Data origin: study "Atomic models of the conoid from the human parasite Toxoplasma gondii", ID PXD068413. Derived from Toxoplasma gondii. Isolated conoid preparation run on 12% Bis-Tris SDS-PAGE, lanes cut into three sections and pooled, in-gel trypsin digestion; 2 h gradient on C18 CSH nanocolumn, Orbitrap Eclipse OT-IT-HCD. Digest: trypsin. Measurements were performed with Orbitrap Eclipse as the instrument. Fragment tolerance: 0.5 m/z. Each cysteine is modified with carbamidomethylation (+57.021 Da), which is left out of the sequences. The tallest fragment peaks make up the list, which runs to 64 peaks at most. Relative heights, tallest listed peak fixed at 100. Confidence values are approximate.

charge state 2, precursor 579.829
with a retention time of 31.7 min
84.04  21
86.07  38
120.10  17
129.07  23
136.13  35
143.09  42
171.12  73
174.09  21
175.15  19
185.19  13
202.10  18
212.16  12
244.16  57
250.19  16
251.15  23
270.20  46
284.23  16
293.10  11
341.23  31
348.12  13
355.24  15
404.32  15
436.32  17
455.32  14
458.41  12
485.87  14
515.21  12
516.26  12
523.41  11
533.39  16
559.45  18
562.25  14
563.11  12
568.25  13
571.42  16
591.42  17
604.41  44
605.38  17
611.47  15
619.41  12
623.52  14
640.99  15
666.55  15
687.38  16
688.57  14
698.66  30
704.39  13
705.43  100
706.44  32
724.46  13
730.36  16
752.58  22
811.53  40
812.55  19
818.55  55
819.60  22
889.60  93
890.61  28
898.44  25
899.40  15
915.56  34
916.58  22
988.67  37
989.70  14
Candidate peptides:
  AVVALTAETQR, probability 99%
Molecular formula: C49H87N15O17
Monoisotopic mass: 1157.6404 Da
Cleavages seen: 8 of 10
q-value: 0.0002
From protein: C3H1-type domain-containing protein (TGME49_306400, S8G6X4)
Organism: Toxoplasma gondii
Neutral mass: 1157.643 Da
Residues the ladder does not order: A1-V2, T9-Q10
Annotation: [(86.07, "immonium L/I"), (143.09, "a2"), (171.12, "b2"), (175.15, "y1"), (270.20, "b3"), (341.23, "b4"), (404.32, "y3"), (436.32, "b5-H2O or y8-H2O 2+"), (533.39, "y4"), (604.41, "y5"), (605.38, "y5 isotope"), (687.38, "y6-H2O"), (705.43, "y6"), (706.44, "y6 isotope"), (818.55, "y7"), (819.60, "y7 isotope"), (889.60, "y8"), (890.61, "y8 isotope"), (988.67, "y9"), (989.70, "y9 isotope")]